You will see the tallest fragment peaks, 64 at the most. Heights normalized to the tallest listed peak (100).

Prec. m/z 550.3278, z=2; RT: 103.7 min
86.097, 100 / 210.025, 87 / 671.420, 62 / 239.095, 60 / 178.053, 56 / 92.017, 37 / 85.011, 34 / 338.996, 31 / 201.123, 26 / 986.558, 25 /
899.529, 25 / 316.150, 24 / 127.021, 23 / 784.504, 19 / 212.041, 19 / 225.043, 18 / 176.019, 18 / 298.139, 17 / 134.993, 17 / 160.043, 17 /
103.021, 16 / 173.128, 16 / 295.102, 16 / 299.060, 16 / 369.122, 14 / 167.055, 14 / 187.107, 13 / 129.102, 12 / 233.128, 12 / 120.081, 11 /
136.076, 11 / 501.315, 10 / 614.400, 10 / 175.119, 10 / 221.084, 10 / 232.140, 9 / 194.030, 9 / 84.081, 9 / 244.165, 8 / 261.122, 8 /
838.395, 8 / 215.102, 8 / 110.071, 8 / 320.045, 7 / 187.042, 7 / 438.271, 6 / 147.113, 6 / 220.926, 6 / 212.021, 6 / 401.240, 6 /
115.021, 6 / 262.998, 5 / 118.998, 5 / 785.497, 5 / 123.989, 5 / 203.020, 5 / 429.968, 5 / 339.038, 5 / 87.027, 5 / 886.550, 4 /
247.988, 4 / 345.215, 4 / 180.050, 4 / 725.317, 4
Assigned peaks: 86.097 (Imm-L/I), 173.128 (a2), 175.119 (y1), 201.123 (b2), 298.139 (b3-H2O), 316.150 (b3), 501.315 (y4), 614.400 (y5), 671.420 (y6), 784.504 (y7), 899.529 (y8), 986.558 (y9)
Best hit: LSDIGLNIVR, high
Chemical formula: C48H86N14O15
Theoretical neutral mass: 1098.6397 Da
Explained intensity: 32%
Backbone bonds with an ion: 7 of 9
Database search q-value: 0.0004
Observed mass: 1098.641 Da

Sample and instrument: Sample origin: Nicotiana benthamiana. Digestion enzyme: trypsin. The mass spectrometer used for acquisition was Q Exactive.